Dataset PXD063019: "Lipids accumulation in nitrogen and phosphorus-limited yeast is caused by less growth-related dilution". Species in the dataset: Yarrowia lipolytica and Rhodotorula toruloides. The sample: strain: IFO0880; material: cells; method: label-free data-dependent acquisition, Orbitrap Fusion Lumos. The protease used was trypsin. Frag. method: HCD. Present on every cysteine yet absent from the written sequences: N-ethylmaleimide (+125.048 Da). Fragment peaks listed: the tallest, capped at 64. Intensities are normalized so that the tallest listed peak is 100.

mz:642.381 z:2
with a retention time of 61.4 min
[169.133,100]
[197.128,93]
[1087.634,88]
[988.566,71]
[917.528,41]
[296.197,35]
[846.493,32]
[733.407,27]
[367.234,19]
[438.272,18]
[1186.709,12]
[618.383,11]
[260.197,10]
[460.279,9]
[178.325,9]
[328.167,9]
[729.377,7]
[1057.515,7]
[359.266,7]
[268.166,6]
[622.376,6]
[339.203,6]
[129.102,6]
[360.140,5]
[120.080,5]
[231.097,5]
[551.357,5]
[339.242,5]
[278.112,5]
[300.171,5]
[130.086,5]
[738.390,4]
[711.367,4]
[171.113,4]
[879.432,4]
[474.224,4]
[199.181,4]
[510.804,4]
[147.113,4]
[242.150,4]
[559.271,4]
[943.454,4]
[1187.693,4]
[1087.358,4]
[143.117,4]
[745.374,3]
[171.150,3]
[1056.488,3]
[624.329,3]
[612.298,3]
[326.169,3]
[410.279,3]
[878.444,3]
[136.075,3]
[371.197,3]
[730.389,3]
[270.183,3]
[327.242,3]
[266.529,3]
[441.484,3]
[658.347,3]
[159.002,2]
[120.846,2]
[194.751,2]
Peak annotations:
| m/z | ion |
|---|---|
| 147.113 | y1 +K |
| 260.197 | y2 +L |
| 359.266 | y3 +V |
| 618.383 | y6 +STA |
| 733.407 | y7 +D |
| 846.493 | y8 +I |
| 917.528 | y9 +A |
| 988.566 | y10 +A |
| 1087.634 | y11 +V |
| 1186.709 | y12 +V |
| 197.128 | b2 +PV |
| 296.197 | b3 +V |
| 367.234 | b4 +A |
| 438.272 | b5 +A |
| 551.357 | b6 +I |
| 129.102 | y1-H2O |
| 130.086 | y1-NH3 |
| 169.133 | a2 |
| 410.279 | a5 |
| 143.117 | internal VA-CO |
| 171.113 | internal VA |
| 242.150 | internal VAA |
| 270.183 | internal VVA |
Plausible peptides:
* PVVAAIDSTAVLK	99%
Mods: none | Calculated monoisotopic mass: 1282.7497 Da | Precursor neutral mass: 1282.747 Da | Residues the ladder does not order: S8-A10